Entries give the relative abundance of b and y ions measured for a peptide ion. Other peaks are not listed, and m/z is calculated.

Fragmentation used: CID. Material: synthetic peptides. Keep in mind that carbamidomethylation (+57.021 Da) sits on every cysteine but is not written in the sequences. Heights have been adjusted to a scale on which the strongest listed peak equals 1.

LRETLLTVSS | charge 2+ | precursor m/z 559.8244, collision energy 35
193.082 <0.188> y(2); 270.192 <0.016> b(2); 292.150 <0.047> y(3); 393.198 <0.156> y(4)
399.235 <0.031> b(3); 414.253 <0.062> b(7)++; 463.787 <0.359> b(8)++; 500.283 <0.047> b(4)
503.282 <0.141> y(9)++; 506.282 <0.141> y(5); 507.303 <1.000> b(9)++; 613.367 <0.125> b(5)
619.366 <0.031> y(6); 726.451 <0.391> b(6); 827.499 <0.266> b(7); 926.567 <0.875> b(8)

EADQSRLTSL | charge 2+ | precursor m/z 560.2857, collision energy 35
201.087 <0.135> b(2); 219.134 <1.000> y(2); 316.114 <0.052> b(3); 320.182 <0.312> y(3)
400.698 <0.010> b(7)++; 402.732 <0.062> y(7)++; 433.266 <0.375> y(4); 444.173 <0.083> b(4)
451.222 <0.260> b(8)++; 460.246 <0.146> y(8)++; 494.738 <0.625> b(9)++; 495.764 <0.271> y(9)++
531.205 <0.062> b(5); 589.367 <0.208> y(5); 676.399 <0.396> y(6); 687.306 <0.156> b(6)
800.390 <0.302> b(7); 804.457 <0.104> y(7); 901.437 <0.771> b(8); 919.484 <0.156> y(8)
988.469 <0.052> b(9)

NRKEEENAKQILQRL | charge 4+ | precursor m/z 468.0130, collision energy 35
200.127 <0.030> b(3)++; 264.648 <0.070> b(4)++; 271.151 <0.060> b(2); 288.203 <0.080> y(2)
300.811 <0.010> b(7)+++; 321.719 <0.050> y(5)++; 329.169 <0.040> b(5)++; 361.893 <0.070> y(9)+++
367.188 <0.050> b(9)+++; 385.748 <0.060> y(6)++; 393.691 <0.070> b(6)++; 399.246 <0.110> b(3)
404.907 <0.050> y(10)+++; 409.874 <0.240> b(10)+++; 416.262 <0.630> y(3); 447.569 <0.330> b(11)+++
449.795 <0.220> y(7)++; 450.712 <0.100> b(7)++; 485.314 <0.060> y(8)++; 486.231 <0.200> b(8)++
528.289 <0.040> b(4); 529.346 <0.790> y(4); 533.634 <0.050> y(13)+++; 542.335 <0.210> y(9)++
550.278 <1.000> b(9)++; 579.983 <0.200> b(14)+++; 585.667 <0.020> y(14)+++; 606.857 <0.130> y(10)++
614.307 <0.250> b(10)++; 642.430 <0.430> y(5); 657.331 <0.040> b(5); 670.849 <0.140> b(11)++
735.899 <0.030> y(12)++; 770.488 <0.090> y(6); 786.374 <0.020> b(6); 900.417 <0.010> b(7)
971.454 <0.040> b(8)

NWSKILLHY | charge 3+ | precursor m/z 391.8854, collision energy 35
182.081 <0.049> y(1); 216.616 <0.012> y(3)++; 258.632 <0.012> b(4)++; 273.158 <0.185> y(4)++
301.130 <0.198> b(2); 315.174 <0.012> b(5)++; 319.140 <0.025> y(2); 329.700 <0.062> y(5)++
371.716 <0.049> b(6)++; 432.224 <0.148> y(3); 437.263 <1.000> y(7)++; 496.787 <0.037> b(8)++
516.257 <0.025> b(4); 530.303 <0.210> y(8)++; 545.308 <0.123> y(4); 629.341 <0.025> b(5)
658.392 <0.025> y(5)